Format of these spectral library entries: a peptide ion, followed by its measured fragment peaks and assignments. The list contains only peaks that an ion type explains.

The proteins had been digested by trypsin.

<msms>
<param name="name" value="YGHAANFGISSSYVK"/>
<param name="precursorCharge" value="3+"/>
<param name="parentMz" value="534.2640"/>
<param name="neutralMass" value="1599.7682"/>
<moz>110.071 120.081 136.076 201.124 246.178 425.165 429.189 496.272 500.228 583.311 614.267 670.340 783.437 801.329 818.358 840.450</moz>
<rel_int>48.47 100.00 80.82 11.62 14.88 10.45 7.46 11.48 11.70 19.14 26.00 91.28 15.25 15.64 48.44 20.81</rel_int>
<ann>"imm(H)" "imm(F)" "imm(Y)" "int IS" "y2" "int SSSY" "b4" "y4" "b5" "y5" "b6" "y6" "y7" "b8-NH3" "b8" "y8"</ann>
</msms>
Probability correct: 99%

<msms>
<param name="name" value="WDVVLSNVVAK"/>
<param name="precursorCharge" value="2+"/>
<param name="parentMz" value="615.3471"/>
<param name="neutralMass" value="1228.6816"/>
<moz>129.101 147.113 159.091 218.151 274.120 302.113 317.217 401.184 414.237 416.289 513.306 530.336 617.365 730.446 829.512 928.585 1043.608</moz>
<rel_int>97.80 20.57 77.69 17.66 7.53 100.00 18.18 36.28 15.25 6.09 21.97 6.46 34.96 88.87 71.83 43.55 33.23</rel_int>
<ann>"y1-H2O" "y1" "imm(W)" "y2" "a2" "b2" "y3" "b3" "int VLSN" "y4" "y5-NH3" "y5" "y6" "y7" "y8" "y9" "y10"</ann>
</msms>
Probability correct: 99%